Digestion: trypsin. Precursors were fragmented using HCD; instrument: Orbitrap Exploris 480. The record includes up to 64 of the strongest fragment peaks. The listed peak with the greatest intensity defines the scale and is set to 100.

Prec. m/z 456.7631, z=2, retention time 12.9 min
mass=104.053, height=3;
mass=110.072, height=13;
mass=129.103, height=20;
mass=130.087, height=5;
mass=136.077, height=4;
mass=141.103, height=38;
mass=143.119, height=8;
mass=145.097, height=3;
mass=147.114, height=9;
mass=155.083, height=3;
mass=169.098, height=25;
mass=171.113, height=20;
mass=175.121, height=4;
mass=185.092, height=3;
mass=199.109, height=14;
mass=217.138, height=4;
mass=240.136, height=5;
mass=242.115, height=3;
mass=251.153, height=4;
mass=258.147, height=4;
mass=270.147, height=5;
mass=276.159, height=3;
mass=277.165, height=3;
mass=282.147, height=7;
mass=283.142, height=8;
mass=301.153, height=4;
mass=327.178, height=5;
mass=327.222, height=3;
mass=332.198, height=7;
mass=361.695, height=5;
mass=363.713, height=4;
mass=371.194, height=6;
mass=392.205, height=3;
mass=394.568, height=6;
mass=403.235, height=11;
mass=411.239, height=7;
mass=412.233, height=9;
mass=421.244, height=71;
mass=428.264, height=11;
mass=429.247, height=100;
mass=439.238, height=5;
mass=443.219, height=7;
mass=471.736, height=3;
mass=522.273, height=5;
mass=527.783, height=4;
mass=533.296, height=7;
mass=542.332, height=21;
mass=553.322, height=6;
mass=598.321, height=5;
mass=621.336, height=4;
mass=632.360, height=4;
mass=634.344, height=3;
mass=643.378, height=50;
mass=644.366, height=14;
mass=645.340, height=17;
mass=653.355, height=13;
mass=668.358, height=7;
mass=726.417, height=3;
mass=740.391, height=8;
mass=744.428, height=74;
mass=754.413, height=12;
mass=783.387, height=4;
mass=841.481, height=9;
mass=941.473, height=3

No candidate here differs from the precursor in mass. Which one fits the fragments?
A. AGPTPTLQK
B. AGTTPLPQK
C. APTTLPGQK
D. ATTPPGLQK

The answer is C.

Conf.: 99%
Explained peaks: 429.247: y4 | 744.428: y7 | 421.244: y8(2+) | 643.378: y6 | 141.103: a2 | 169.098: b2 | 542.332: y5 | 129.103: y1-H2O | 171.113: internal PT-CO | 199.109: internal PT | 147.114: y1 | 841.481: y8 | 283.142: internal PGQ | 411.239: y4-H2O | 371.194: b4 | 130.087: y1-NH3 | 270.147: b3 | 258.147: y2-NH3 | 363.713: y7-H2O(2+) | 726.417: y7-H2O | 155.083: internal PG